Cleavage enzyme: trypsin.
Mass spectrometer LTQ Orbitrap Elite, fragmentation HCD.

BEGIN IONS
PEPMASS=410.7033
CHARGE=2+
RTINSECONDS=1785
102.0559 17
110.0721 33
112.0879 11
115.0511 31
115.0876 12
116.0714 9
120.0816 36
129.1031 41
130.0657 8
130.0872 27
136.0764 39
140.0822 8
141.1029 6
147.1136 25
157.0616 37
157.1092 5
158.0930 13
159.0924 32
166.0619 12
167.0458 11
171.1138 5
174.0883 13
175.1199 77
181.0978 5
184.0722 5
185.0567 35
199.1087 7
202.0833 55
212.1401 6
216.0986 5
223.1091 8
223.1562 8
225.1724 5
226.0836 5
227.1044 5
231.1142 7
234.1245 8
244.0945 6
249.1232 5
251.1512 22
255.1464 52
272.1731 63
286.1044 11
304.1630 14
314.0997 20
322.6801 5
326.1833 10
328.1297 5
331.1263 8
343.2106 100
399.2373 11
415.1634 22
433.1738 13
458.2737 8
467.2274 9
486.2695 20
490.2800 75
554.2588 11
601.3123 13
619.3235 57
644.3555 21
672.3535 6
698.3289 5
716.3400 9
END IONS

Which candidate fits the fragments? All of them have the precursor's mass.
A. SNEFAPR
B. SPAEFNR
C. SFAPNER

The answer is A. Counting the matched b and y ions gives 7 for A, 1 for B and 2 for C.

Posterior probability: 99%
Annotated peaks: [(175.1199, "y1 +R"), (272.1731, "y2 +P"), (343.2106, "y3 +A"), (490.2800, "y4 +F"), (619.3235, "y5 +E"), (202.0833, "b2 +SN"), (331.1263, "b3 +E"), (157.1092, "y1-18"), (158.0930, "y1-17"), (255.1464, "y2-17"), (326.1833, "y3-17"), (601.3123, "y5-18"), (716.3400, "y6-17"), (184.0722, "b2-18"), (185.0567, "b2-17"), (314.0997, "b3-17"), (174.0883, "a2"), (216.0986, "internal NE-28"), (226.0836, "internal NE-18"), (244.0945, "internal NE"), (102.0559, "imm E"), (112.0879, "imm R-17"), (120.0816, "imm F")]